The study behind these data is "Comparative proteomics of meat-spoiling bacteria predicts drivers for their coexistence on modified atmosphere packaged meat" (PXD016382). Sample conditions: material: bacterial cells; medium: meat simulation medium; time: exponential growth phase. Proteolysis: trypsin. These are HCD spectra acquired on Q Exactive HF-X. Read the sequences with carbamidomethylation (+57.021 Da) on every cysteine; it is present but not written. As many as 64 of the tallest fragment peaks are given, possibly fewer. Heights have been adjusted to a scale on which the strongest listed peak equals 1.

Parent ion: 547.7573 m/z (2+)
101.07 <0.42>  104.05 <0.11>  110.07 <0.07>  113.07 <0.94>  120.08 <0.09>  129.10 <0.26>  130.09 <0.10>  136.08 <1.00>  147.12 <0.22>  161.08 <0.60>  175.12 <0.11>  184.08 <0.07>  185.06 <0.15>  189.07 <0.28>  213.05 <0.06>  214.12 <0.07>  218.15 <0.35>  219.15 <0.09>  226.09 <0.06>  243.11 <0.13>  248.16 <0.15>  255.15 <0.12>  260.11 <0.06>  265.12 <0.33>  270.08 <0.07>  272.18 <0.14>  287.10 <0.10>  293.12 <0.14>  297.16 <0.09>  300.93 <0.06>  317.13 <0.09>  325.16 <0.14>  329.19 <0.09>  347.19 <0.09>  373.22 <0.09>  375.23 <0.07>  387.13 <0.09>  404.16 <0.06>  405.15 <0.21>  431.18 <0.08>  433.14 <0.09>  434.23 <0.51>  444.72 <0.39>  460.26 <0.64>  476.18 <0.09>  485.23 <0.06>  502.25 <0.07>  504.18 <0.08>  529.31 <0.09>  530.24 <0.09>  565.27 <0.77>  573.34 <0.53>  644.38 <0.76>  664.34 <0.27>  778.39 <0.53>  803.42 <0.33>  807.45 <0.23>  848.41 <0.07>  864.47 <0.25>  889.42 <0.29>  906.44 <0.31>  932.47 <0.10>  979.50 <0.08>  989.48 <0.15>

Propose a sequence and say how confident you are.
1. GMQNVMSEAK | 0.99

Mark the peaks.
101.07: imm Q, 104.05: imm M, 129.10: y1-18, 130.09: y1-17, 147.12: y1, 161.08: a2, 189.07: b2, 218.15: y2, 317.13: b3, 329.19: y3-18, 347.19: y3, 431.18: b4, 434.23: y4, 444.72: y8-18^2, 502.25: a5, 530.24: b5, 565.27: y5, 664.34: y6, 778.39: y7, 889.42: y8-17, 906.44: y8